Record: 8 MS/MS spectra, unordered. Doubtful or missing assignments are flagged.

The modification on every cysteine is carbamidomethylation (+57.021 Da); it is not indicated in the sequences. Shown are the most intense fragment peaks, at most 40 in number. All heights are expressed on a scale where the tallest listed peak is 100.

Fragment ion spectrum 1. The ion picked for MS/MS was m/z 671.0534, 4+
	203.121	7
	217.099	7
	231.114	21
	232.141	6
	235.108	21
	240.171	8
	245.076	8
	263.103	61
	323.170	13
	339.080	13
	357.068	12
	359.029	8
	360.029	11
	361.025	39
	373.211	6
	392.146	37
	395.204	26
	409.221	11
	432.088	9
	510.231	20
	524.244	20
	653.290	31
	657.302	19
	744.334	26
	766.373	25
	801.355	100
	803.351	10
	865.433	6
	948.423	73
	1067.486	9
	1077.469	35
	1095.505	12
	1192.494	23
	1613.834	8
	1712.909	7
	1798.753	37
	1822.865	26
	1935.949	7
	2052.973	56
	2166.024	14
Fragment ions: y3 +YAR 409.22, y4 +D 524.24, y5 +E 653.29, y6 +L 766.37, y7 +V 865.43, y9 +DD 1095.51, b9 1077.47, b16-H2O 1798.75
Rank 1: EGVMVYCHTTGHTIDDVLEDYAR
ID confidence: 0.45
Close rivals: EGVMVYCHTTGHTLDDVLEDYAR (confidence 0.45)

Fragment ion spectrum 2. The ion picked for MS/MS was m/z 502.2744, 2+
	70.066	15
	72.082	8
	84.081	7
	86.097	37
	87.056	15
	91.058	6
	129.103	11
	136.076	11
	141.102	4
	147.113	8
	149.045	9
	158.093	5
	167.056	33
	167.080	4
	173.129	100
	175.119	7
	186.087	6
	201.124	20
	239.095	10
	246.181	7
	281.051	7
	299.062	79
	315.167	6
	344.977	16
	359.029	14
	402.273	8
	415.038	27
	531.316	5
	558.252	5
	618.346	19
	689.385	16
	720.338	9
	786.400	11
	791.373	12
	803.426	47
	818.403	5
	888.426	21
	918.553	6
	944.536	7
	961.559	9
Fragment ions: y1 +K 147.11, y2 +V 246.18, y4 +GV 402.27, y5 +E 531.32, y6 +S 618.35, y7 +A 689.39, y8 +N 803.43, b2 +SL 201.12, b3 +N 315.17, y1-H2O 129.10, y8-NH3 786.40, a2 173.13, int(NA-CO) 158.09, int(NA) 186.09, imm. V 72.08, imm. K-NH3 84.08, imm. L/I 86.10, imm. N 87.06
Rank 1: SLNASEGVVK
ID confidence: 0.99
Close rivals: none in contention
Precursor mass error: -0.3 ppm | Cleavages seen: 7 of 9 | Protein: Uncharacterized protein (HWQ14_13480, A0A7H8UFJ9) | Location: 211-220 | Organism: Enterobacter cloacae

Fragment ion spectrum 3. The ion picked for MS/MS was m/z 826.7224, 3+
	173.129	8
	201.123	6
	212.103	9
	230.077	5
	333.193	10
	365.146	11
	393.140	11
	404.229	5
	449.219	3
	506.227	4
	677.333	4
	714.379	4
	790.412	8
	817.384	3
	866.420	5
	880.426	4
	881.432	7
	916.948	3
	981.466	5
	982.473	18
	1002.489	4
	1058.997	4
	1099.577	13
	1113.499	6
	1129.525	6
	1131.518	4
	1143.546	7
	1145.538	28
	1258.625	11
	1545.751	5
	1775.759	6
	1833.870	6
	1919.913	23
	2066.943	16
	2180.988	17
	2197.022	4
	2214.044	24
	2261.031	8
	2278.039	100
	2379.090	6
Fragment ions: y2 +WK 333.19, y3 +A 404.23, y7 790.41, y13 1545.75, y14^2 +W 866.42, y15^2 +T 916.95, y16 +S 1919.91, y17 +M(ox) 2066.94, y18 +N 2180.99, y19 +P 2278.04, y20 +T 2379.09, b2 +VT 201.12, y19-CH4SO 2214.04, y19-NH3 2261.03, a2 173.13, int(PN) 212.10
Rank 1: VTPNM(ox)STWRPCDQVESAVAWK
ID confidence: 0.99
Close rivals: none in contention
Precursor mass error: -0.6 ppm | Cleavages seen: 11 of 20

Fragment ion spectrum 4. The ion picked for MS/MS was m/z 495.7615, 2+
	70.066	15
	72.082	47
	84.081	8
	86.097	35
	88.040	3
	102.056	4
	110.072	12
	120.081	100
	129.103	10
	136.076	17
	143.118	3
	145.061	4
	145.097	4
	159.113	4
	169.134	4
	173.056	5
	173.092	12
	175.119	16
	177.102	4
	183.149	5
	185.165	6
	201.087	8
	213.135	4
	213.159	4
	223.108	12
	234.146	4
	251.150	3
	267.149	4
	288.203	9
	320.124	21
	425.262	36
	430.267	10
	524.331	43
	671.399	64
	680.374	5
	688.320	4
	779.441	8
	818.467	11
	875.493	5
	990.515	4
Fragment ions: y1 +R 175.12, y2 +L 288.20, y3 +H 425.26, y4 +V 524.33, y5 +F 671.40, y6 +F 818.47, y7 +G 875.49, b2 +DG 173.06, b3 +F 320.12, a1 88.04, a2 145.06, precursor 990.52, int(HL) 251.15, imm. V 72.08, imm. L/I 86.10, imm. H 110.07, imm. F 120.08
Rank 1: DGFFVHLR
ID confidence: 0.99
Close rivals: none in contention
Precursor mass error: +0.1 ppm | Cleavages seen: 7 of 7 | Protein: o-succinylbenzoate synthase (menC, A0A7H8UI30) | Location: 28-35 | Organism: Enterobacter cloacae

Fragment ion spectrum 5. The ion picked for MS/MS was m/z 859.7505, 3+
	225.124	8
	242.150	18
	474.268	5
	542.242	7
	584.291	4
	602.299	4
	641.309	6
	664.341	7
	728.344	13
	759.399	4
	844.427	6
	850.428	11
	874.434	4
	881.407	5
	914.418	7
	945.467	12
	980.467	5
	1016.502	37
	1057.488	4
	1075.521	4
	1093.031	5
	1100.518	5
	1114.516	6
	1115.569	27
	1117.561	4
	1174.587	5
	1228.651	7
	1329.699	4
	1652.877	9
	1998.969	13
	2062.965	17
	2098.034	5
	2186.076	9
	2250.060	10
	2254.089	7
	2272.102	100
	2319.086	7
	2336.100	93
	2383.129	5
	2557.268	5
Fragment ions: y4 542.24, y5 +V 641.31, y6 +S 728.34, y7 +W 914.42, y17 2062.97, y20 +SSV 2336.10, b2 +IQ 242.15, y6-CH4SO 664.34, y7-CH4SO 850.43, y9-CH4SO 1100.52, y17-CH4SO 1998.97, y18-CH4SO 2098.03, y20-CH4SO 2272.10, y20-NH3 2319.09, b2-NH3 225.12
Rank 1: IQSSVTTRPDISQSYWSVYGM(ox)R
ID confidence: 0.90
Close rivals: none in contention
Precursor mass error: -1.3 ppm | Cleavages seen: 6 of 21 | Protein: ATP-dependent RNA helicase DeaD (deaD, A0A144G6I7) | Location: 210-231 | Organism: Enterobacter cloacae

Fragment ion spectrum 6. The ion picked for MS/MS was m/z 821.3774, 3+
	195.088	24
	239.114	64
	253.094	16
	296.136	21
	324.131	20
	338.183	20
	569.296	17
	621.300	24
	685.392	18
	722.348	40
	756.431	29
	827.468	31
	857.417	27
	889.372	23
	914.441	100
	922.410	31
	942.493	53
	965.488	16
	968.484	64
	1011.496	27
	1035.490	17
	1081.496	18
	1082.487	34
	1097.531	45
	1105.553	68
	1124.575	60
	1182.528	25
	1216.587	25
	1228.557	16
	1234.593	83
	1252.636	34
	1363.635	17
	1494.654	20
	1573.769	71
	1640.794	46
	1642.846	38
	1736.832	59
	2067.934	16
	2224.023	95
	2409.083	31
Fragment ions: y2 +YR 338.18, y5 +GPE 621.30, y6 +T 722.35, y8 +FV 968.48, y9 +E 1097.53, y10 +H 1234.59, y11 +E 1363.64, y13 +PL 1573.77, y14 +Y 1736.83, y17 +DTD 2067.93, y19 +GV 2224.02, b2 +TH 239.11, b3 +G 296.14, b8 889.37, b11 +PLE 1228.56, b13 +HE 1494.65, y10-H2O 1216.59, b10-H2O 1081.50, int(HG) 195.09
Rank 1: THGVDTDYPLEHEFVTGPEYR
ID confidence: 0.99
Close rivals: none in contention
Precursor mass error: -3.3 ppm | Cleavages seen: 12 of 20

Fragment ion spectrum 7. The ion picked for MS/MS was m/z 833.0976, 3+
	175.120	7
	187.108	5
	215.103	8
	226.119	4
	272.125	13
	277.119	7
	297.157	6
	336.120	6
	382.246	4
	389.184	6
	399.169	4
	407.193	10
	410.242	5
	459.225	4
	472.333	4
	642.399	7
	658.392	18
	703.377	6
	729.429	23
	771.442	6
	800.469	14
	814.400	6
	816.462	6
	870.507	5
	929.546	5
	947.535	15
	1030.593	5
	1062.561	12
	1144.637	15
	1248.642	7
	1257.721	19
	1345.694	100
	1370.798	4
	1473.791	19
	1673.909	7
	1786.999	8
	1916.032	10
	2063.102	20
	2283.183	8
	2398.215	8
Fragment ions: y1 +R 175.12, y6 658.39, y7 +A 729.43, y8 +A 800.47, y9 +F 947.54, y10 +D 1062.56, y11 +W 1248.64, y12 +P 1345.69, y13 +K 1473.79, y15 +SL 1673.91, y16 +L 1787.00, y17 +E 1916.03, y18 +F 2063.10, y20 +GY 2283.18, y21 +D 2398.22, b2 +VD 215.10, b3 +G 272.13, a2 187.11, int(FE) 277.12, int(DGY) 336.12, int(PWD) 399.17
Rank 1: VDGYFELSLKPWDFAAGELIAR
ID confidence: 0.99
Close rivals: none in contention
Precursor mass error: +0.8 ppm | Cleavages seen: 16 of 21

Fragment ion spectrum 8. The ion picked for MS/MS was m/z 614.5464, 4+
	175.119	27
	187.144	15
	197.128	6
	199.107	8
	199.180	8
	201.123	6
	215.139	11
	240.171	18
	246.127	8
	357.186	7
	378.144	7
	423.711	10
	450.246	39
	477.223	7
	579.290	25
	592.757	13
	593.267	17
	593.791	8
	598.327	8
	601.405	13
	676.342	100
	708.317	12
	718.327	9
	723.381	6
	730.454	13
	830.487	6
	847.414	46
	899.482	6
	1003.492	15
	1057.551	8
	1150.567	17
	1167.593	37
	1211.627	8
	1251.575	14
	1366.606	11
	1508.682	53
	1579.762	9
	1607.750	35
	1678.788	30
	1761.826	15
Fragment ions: y1 +R 175.12, y4 +GFA 450.25, y5 +E 579.29, y6 +P 676.34, b13 1508.68, b14 +V 1607.75, b15 +A 1678.79, b16-H2O 1761.83, a14 1579.76, int(TP) 199.11
Rank 1: AADGLWEEHRVEDVATPEGFAR
ID confidence: 0.90
Close rivals: none in contention
Precursor mass error: +0.0 ppm | Cleavages seen: 7 of 21

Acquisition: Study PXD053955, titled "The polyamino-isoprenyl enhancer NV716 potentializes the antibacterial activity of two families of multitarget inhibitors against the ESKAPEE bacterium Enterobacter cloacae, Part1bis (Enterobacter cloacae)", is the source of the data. Sample organism: Enterobacter cloacae. The study tests whether the membrane-permeabilizing enhancer NV716 lets oxadiazolone (OX) and cyclipostin/cyclophostin (CyC) inhibitors act on Enterobacter cloacae. It identifies their protein targets by click-chemistry activity-based protein profiling. Cultures were treated with alkyne probes iBPyneOX or CyC32yne plus NV716, or DMSO plus NV716 as the control. Biotin-clicked proteins were enriched on streptavidin and compared by label-free quantification. Digest: trypsin. For these measurements the instrument was Q Exactive Plus. Where isotope peaks gave a fragment's charge, it was converted to its singly charged m/z.